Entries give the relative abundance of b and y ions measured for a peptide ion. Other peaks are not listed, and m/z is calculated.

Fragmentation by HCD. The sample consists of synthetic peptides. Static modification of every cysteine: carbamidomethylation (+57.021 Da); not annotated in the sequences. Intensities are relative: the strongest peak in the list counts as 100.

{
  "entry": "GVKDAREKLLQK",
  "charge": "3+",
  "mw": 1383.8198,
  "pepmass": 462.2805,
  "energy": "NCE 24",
  "m_z": [400.219, 493.311, 550.825, 614.872, 619.864],
  "h": [44, 100, 22, 56, 22],
  "label": ["b4", "y8++", "y9++", "y10++", "b11++"]
}

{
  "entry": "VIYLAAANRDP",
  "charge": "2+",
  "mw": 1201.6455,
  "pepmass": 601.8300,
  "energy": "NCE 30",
  "m_z": [213.160, 231.098, 357.680, 376.223, 414.222, 489.307, 495.754, 560.344, 572.279, 643.316, 714.353, 827.437, 990.500, 1103.584],
  "h": [69, 2, 3, 46, 3, 5, 5, 3, 19, 51, 100, 46, 70, 3],
  "label": ["b2", "y2", "y7++", "b3", "y8++", "b4", "y9++", "b5", "y5", "y6", "y7", "y8", "y9", "y10"]
}

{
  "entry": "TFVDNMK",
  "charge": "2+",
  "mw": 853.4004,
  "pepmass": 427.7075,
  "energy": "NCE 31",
  "m_z": [147.113, 249.123, 278.153, 377.184, 392.196, 507.223, 606.292, 753.360],
  "h": [26, 24, 15, 2, 24, 35, 100, 16],
  "label": ["y1", "b2", "y2", "y6++", "y3", "y4", "y5", "y6"]
}

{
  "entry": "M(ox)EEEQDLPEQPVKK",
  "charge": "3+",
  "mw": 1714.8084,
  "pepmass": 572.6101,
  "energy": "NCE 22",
  "m_z": [147.113, 275.208, 277.085, 300.197, 406.128, 413.245, 469.787, 471.329, 527.301, 535.170, 591.330, 599.388, 655.851, 663.229, 720.372, 728.430, 778.256, 784.894, 825.483, 891.340, 938.567],
  "h": [8, 4, 24, 1, 11, 100, 61, 15, 19, 8, 14, 5, 41, 5, 74, 7, 73, 24, 74, 18, 2],
  "label": ["y1", "y2", "b2", "y5++", "b3", "y7++", "y8++", "y4", "y9++", "b4", "y10++", "y5", "y11++", "b5", "y12++", "y6", "b6", "y13++", "y7", "b7", "y8"]
}

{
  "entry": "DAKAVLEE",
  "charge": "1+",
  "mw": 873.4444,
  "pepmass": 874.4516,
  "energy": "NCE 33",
  "m_z": [187.071, 277.103, 315.166, 386.203, 390.187, 485.272, 489.255, 598.356, 688.388, 727.398, 759.425],
  "h": [4, 4, 23, 100, 4, 61, 1, 22, 6, 8, 2],
  "label": ["b2", "y2", "b3", "b4", "y3", "b5", "y4", "b6", "y6", "b7", "y7"]
}

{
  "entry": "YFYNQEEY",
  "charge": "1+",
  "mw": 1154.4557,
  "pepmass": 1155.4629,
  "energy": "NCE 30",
  "m_z": [182.081, 311.139, 474.202, 588.245, 682.268, 716.304, 845.331],
  "h": [18, 100, 25, 31, 18, 24, 12],
  "label": ["y1", "b2", "b3", "b4", "y5", "b5", "y6"]
}

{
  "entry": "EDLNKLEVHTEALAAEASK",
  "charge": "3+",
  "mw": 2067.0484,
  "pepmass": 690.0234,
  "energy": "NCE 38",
  "m_z": [147.113, 234.145, 245.077, 305.182, 358.161, 434.225, 472.204, 505.262, 539.780, 564.288, 576.299, 590.304, 600.299, 654.825, 678.344, 689.383, 690.344, 713.383, 734.886, 746.886, 760.420, 782.404, 798.933, 842.425, 889.463, 941.494, 990.510, 1127.569, 1226.638],
  "h": [71, 100, 90, 75, 14, 32, 11, 40, 12, 22, 49, 11, 5, 21, 11, 29, 43, 14, 8, 10, 38, 9, 7, 22, 29, 16, 44, 14, 4],
  "label": ["y1", "y2", "b2", "y3", "b3", "y4", "b4", "y5", "b9++", "y11++", "y6", "b10++", "b5", "b11++", "y13++", "y7", "b12++", "b6", "y14++", "b13++", "y8", "b14++", "y15++", "b7", "y9", "b8", "y10", "y11", "y12"]
}

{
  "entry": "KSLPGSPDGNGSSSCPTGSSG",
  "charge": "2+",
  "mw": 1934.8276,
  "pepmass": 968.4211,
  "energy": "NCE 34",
  "m_z": [163.071, 216.134, 250.103, 307.125, 329.218, 408.173, 426.271, 483.293, 505.225, 505.749, 549.265, 570.325, 665.256, 752.288, 782.404, 839.320, 926.352, 953.469, 983.373, 1010.490, 1097.522, 1184.554, 1271.586, 1366.518, 1431.617],
  "h": [12, 5, 3, 5, 28, 9, 2, 4, 100, 2, 2, 20, 15, 3, 11, 2, 1, 7, 2, 4, 5, 3, 5, 2, 5],
  "label": ["y2", "b2", "y3", "y4", "b3", "y5", "b4", "b5", "y6", "b11++", "b12++", "b6", "y7", "y8", "b8", "y9", "y10", "b10", "y11", "b11", "b12", "b13", "b14", "y15", "b15"]
}

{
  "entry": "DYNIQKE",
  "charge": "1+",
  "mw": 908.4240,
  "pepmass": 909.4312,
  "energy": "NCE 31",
  "m_z": [276.155, 279.098, 393.140, 404.214, 506.225, 517.298, 631.341, 634.283, 794.404],
  "h": [28, 32, 100, 18, 34, 9, 8, 2, 5],
  "label": ["y2", "b2", "b3", "y3", "b4", "y4", "y5", "b5", "y6"]
}

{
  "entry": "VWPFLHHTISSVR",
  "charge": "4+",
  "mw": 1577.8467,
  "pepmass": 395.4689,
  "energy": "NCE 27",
  "m_z": [175.119, 224.629, 274.187, 286.155, 361.219, 400.225, 431.907, 448.251, 468.754, 525.296, 561.336, 598.830, 647.357, 662.383, 799.442, 936.501],
  "h": [12, 2, 6, 29, 21, 12, 42, 100, 24, 15, 20, 29, 31, 26, 18, 2],
  "label": ["y1", "y4++", "y2", "b2", "y3", "y7++", "y11+++", "y4", "y8++", "y9++", "y5", "y10++", "y11++", "y6", "y7", "y8"]
}

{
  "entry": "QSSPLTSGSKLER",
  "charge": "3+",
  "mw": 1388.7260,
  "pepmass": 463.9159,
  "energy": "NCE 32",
  "m_z": [175.119, 216.098, 273.174, 303.130, 304.162, 316.690, 345.201, 388.717, 417.246, 439.241, 495.783, 544.309, 545.341, 587.825, 631.341, 632.373, 689.394, 776.426, 877.474, 990.558],
  "h": [26, 12, 5, 2, 11, 9, 19, 55, 35, 100, 65, 96, 17, 27, 12, 16, 46, 68, 69, 16],
  "label": ["y1", "b2", "y4++", "b3", "y2", "y5++", "y6++", "y7++", "y3", "y8++", "y9++", "y10++", "y4", "y11++", "y12++", "y5", "y6", "y7", "y8", "y9"]
}